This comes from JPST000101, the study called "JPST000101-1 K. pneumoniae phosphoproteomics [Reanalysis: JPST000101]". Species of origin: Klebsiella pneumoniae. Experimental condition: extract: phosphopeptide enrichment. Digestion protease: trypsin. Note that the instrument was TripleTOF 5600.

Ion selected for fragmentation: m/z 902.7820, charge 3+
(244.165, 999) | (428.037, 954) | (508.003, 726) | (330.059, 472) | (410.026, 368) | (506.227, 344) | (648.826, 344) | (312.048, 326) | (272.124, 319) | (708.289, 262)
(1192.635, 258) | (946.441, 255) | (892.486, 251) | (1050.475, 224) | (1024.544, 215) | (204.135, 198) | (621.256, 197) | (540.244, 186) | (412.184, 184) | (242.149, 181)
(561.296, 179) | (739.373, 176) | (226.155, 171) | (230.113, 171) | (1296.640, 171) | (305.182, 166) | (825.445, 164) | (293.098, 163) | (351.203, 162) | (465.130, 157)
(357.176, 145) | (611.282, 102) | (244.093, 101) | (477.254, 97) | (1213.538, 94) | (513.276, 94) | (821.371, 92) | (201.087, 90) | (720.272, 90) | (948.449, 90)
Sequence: ATLKPEGQQALDQLYTQLSN[Deamidated]M[Oxidation]DPK, strong, 90%
Formula: C116H188N30O42S
Calculated monoisotopic mass: 2705.3218 Da
Precursor mass error: +0.9 ppm
Matched intensity: 37%
Backbone bonds with an ion: 10 of 23
Residues whose order the peaks leave open: A1-Q8, L11-L14, T16-Q17, M21-D22, P23-K24
Annotated peaks: y2 244.165; y4 506.227; y5 621.256; y6 708.289; y7 821.371; y9 1050.475; y10 1213.538; b8 825.445; b9 2+ 477.254; b10 1024.544; y2-H2O 226.155; internal LDQ 357.176; internal PEGQ 412.184; internal SN[Deamidated]M[Oxidation]D 465.130; internal PEGQQ 540.244; internal PEGQQA 611.282